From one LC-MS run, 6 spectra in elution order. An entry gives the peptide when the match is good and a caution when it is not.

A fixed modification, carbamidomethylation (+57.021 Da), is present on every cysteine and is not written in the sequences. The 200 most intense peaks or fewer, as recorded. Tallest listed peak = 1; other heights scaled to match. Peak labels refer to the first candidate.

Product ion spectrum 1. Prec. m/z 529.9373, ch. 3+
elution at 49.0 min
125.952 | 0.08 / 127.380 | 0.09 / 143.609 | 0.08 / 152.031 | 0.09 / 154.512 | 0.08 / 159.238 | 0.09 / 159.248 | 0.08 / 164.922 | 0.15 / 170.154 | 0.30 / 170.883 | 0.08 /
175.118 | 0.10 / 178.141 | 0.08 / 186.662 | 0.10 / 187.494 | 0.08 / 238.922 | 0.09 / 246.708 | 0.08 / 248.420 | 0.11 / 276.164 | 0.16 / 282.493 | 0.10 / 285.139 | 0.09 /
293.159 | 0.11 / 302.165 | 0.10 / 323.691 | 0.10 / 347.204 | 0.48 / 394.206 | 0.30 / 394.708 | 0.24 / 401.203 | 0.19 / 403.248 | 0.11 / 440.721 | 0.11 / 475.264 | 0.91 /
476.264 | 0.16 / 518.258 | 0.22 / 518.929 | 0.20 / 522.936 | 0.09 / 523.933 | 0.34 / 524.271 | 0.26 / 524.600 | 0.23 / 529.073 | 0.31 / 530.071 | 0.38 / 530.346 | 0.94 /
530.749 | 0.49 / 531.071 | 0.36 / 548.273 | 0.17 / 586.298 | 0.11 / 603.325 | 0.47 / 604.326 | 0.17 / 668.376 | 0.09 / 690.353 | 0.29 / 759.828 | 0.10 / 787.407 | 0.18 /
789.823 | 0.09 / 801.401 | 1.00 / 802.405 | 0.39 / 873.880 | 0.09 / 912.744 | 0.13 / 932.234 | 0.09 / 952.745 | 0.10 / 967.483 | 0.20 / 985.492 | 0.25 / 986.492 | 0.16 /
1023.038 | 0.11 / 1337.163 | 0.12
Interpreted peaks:
| m/z | ion |
|---|---|
| 175.12 | y1+ |
| 276.16 | y2+ |
| 293.16 | y5-H2O++ |
| 302.17 | y5++ |
| 347.20 | y3+ |
| 394.21 | y7++ |
| 394.71 | y7++ isotope |
| 401.20 | b6++ |
| 440.72 | b7-H2O++ |
| 475.26 | y4+ |
| 476.26 | y4+ isotope |
| 523.93 | precursor-H2O+++ |
| 524.27 | precursor-H2O+++ isotope |
| 548.27 | b9-H2O++ |
| 586.30 | y5-NH3+ |
| 603.33 | y5+ |
| 604.33 | y5+ isotope |
| 690.35 | y6+ |
| 787.41 | y7+ |
| 801.40 | b6+ |
| 802.41 | b6+ isotope |
| 967.48 | b8-H2O+ |
| 985.49 | b8+ |
| 986.49 | b8+ isotope |
Possible identities:
- KLTK[Succinyl]DDPSQQATR: 50%
- K[Succinyl]LTKDDPSQQATR: 50%

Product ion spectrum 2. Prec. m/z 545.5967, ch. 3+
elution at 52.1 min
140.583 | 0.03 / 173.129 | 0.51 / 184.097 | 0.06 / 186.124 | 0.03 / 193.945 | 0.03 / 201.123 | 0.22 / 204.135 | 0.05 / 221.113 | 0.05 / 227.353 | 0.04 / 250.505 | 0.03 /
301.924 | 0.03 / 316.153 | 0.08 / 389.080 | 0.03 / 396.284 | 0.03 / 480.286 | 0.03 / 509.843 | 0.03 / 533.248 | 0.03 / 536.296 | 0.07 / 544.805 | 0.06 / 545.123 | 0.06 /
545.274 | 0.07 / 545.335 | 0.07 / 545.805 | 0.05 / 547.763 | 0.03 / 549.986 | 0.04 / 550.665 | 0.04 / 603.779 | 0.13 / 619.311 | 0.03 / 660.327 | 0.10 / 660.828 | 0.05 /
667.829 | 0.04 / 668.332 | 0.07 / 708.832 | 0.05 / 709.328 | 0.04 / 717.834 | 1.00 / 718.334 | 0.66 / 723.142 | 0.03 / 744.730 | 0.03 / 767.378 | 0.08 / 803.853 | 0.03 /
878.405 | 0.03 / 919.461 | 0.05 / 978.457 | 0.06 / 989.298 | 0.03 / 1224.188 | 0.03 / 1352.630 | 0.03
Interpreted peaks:
| m/z | ion |
|---|---|
| 173.13 | a2+ |
| 201.12 | b2+ |
| 316.15 | b3+ |
| 603.78 | y9++ |
| 660.33 | y10++ |
| 660.83 | y10++ isotope |
| 708.83 | y11-H2O++ |
| 709.33 | y11-H2O++ isotope |
| 717.83 | y11++ |
| 718.33 | y11++ isotope |
| 767.38 | y12++ |
Possible identities:
- TVDIKTDNKDEEK[Succinyl]: 55%
- TVDIK[Succinyl]TDNKDEEK: 30%
- other: 15%

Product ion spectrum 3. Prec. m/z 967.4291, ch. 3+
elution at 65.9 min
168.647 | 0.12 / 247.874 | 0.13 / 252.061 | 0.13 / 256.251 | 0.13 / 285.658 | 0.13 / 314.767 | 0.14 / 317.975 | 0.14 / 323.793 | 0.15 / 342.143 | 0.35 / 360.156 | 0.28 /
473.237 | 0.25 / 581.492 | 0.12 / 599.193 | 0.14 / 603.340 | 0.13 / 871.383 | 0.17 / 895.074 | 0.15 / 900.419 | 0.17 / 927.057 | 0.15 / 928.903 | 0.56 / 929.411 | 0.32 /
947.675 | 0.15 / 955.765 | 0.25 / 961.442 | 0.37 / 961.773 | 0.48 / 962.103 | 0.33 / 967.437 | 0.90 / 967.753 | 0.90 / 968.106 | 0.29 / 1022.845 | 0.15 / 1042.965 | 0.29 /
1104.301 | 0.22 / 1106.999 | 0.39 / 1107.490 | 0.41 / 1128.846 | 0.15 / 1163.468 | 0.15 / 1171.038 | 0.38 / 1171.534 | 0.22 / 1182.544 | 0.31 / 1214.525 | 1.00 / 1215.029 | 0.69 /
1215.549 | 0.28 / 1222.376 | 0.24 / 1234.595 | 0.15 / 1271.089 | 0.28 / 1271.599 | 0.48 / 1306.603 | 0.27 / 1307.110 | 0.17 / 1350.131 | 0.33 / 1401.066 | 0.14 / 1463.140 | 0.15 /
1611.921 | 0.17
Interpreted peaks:
| m/z | ion |
|---|---|
| 342.14 | b4-H2O+ |
| 360.16 | b4+ |
| 473.24 | b5+ |
| 900.42 | y25+++ |
| 928.90 | y18++ |
| 929.41 | y18++ isotope |
| 961.44 | precursor-H2O+++ |
| 961.77 | precursor-H2O+++ isotope |
| 962.10 | precursor-H2O+++ 2nd isotope |
| 967.44 | precursor+++ |
| 1042.97 | y19++ |
| 1107.00 | y20++ |
| 1163.47 | b22++ |
| 1171.04 | y21++ |
| 1171.53 | y21++ isotope |
| 1182.54 | y22-CH4SO++ |
| 1214.53 | y22++ |
| 1215.03 | y22++ isotope |
| 1271.09 | y23++ |
| 1271.60 | y23++ isotope |
| 1306.60 | y24++ |
| 1307.11 | y24++ isotope |
| 1350.13 | y25++ |
Possible identities:
- NSSALSQQK[Succinyl]SGESSNSDAM[Oxidation]GKDDDVVK: 80%
- NSSALSQQKSGESSNSDAM[Oxidation]GKDDDVVK[Succinyl]: 10%

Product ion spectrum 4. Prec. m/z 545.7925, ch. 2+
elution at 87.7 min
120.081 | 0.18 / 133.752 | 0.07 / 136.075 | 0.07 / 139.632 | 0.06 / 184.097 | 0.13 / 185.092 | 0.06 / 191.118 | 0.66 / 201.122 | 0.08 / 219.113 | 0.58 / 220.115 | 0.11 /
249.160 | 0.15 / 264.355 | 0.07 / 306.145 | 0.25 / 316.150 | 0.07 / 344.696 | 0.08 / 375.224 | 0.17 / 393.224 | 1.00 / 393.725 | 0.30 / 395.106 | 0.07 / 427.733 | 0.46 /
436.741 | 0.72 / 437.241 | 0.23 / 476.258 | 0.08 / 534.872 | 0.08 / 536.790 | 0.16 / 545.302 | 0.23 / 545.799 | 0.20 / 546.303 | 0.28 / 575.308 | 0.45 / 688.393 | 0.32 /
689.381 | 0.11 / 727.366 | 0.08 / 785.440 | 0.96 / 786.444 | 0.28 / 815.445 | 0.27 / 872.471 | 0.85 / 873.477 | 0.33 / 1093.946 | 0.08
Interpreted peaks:
| m/z | ion |
|---|---|
| 120.08 | Imm-F |
| 185.09 | internal-SP |
| 191.12 | a2+ |
| 219.11 | b2+ |
| 220.12 | b2+ isotope |
| 306.15 | b3+ |
| 344.70 | y5++ |
| 375.22 | y2+ |
| 393.22 | y6++ |
| 393.73 | y6++ isotope |
| 427.73 | y7-H2O++ |
| 436.74 | y7++ |
| 437.24 | y7++ isotope |
| 536.79 | precursor-H2O++ |
| 575.31 | y4+ |
| 688.39 | y5+ |
| 785.44 | y6+ |
| 786.44 | y6+ isotope |
| 872.47 | y7+ |
| 873.48 | y7+ isotope |
Possible identities:
- AFSPLAEKK[Succinyl]: 70%
- AFSPLAEK[Succinyl]K: 30%

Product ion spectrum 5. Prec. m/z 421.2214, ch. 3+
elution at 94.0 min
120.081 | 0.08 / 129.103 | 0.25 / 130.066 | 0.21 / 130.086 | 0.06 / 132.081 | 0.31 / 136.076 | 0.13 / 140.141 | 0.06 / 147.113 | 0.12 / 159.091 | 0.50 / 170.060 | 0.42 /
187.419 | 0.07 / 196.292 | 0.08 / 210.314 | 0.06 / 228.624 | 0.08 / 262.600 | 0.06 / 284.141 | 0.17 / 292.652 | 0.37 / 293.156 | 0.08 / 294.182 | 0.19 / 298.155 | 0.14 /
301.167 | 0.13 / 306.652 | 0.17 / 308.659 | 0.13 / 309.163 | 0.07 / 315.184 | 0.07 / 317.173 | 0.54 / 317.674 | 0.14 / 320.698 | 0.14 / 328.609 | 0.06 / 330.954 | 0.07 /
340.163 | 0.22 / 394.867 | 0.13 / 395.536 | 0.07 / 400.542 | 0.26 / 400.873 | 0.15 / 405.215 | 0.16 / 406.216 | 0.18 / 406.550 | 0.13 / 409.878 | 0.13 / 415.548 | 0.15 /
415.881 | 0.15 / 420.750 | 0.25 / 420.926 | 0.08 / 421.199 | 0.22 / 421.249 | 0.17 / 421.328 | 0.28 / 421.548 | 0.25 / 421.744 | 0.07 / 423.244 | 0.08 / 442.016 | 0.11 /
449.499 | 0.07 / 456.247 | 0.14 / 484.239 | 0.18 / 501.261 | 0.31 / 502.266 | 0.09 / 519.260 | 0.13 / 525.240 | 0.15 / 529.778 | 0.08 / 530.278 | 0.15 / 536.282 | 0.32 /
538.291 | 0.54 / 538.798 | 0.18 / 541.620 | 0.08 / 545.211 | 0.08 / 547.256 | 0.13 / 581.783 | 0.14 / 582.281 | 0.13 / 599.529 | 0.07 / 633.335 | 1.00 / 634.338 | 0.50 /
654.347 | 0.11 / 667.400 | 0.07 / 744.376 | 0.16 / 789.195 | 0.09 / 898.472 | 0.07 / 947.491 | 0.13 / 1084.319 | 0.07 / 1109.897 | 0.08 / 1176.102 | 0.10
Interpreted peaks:
| m/z | ion |
|---|---|
| 120.08 | Imm-F |
| 129.10 | y1-H2O+ |
| 130.09 | y1-NH3+ |
| 147.11 | y1+ |
| 159.09 | Imm-W |
| 294.18 | y2+ |
| 298.16 | b2-NH3+ |
| 306.65 | b4-NH3++ |
| 308.66 | y5-NH3++ |
| 309.16 | y5-NH3++ isotope |
| 315.18 | b2+ |
| 317.17 | y5++ |
| 317.67 | y5++ isotope |
| 340.16 | internal-QPN |
| 405.22 | y3-NH3+ |
| 415.55 | precursor-NH3+++ |
| 415.88 | precursor-NH3+++ isotope |
| 484.24 | b3-NH3+ |
| 501.26 | b3+ |
| 502.27 | b3+ isotope |
| 519.26 | y4-NH3+ |
| 529.78 | y8-NH3++ |
| 536.28 | y4+ |
| 538.29 | y8++ |
| 633.34 | y5+ |
| 634.34 | y5+ isotope |
| 744.38 | y6-NH3+ |
| 947.49 | y7+ |
Possible identities:
- WKWQPNQFK: 99%

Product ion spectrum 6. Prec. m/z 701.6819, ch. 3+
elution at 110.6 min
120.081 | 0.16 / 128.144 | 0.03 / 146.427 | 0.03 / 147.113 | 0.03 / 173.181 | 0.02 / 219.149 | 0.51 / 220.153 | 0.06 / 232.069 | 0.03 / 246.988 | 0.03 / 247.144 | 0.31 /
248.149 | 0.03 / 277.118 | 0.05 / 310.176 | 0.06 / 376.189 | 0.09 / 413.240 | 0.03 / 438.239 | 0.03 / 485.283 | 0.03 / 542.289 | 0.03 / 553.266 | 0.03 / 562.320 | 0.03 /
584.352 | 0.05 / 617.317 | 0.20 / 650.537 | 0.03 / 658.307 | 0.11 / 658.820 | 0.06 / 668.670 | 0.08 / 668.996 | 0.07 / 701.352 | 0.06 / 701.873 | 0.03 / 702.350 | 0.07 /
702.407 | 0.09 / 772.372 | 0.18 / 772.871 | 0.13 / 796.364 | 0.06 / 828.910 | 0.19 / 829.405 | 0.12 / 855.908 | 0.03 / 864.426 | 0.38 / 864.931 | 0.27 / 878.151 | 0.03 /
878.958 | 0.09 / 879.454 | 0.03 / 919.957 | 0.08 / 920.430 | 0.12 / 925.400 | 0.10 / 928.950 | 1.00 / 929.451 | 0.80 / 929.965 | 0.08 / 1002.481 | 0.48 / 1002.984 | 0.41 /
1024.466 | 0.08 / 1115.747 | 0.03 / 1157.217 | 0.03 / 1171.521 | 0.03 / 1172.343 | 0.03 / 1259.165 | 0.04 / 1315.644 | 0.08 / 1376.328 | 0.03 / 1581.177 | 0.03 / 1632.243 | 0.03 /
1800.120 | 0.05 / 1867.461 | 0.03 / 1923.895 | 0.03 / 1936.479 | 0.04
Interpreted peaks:
| m/z | ion |
|---|---|
| 120.08 | Imm-F |
| 147.11 | y1+ |
| 219.15 | a2+ |
| 220.15 | a2+ isotope |
| 247.14 | b2+ |
| 248.15 | b2+ isotope |
| 277.12 | internal-FE |
| 310.18 | y2+ |
| 376.19 | b3+ |
| 413.24 | internal-ALK[Succinyl] |
| 438.24 | y3+ |
| 542.29 | b5-H2O+ |
| 553.27 | y4+ |
| 658.31 | y10++ |
| 772.37 | y11++ |
| 772.87 | y11++ isotope |
| 828.91 | y12++ |
| 829.41 | y12++ isotope |
| 855.91 | y13-NH3++ |
| 864.43 | y13++ |
| 864.93 | y13++ isotope |
| 919.96 | y14-H2O++ |
| 920.43 | y14-NH3++ |
| 925.40 | y7+ |
| 928.95 | y14++ |
| 929.45 | y14++ isotope |
| 1002.48 | y15++ |
| 1002.98 | y15++ isotope |
| 1024.47 | y8+ |
| 1315.64 | y10+ |
Possible identities:
- VFEALK[Succinyl]YKVENEDQYK: 95%

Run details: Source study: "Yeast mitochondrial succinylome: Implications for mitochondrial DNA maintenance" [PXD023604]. Sample source (organism): Saccharomyces cerevisiae. Cleavage enzyme: trypsin. Spectra from LTQ Orbitrap Elite, fragmentation method HCD.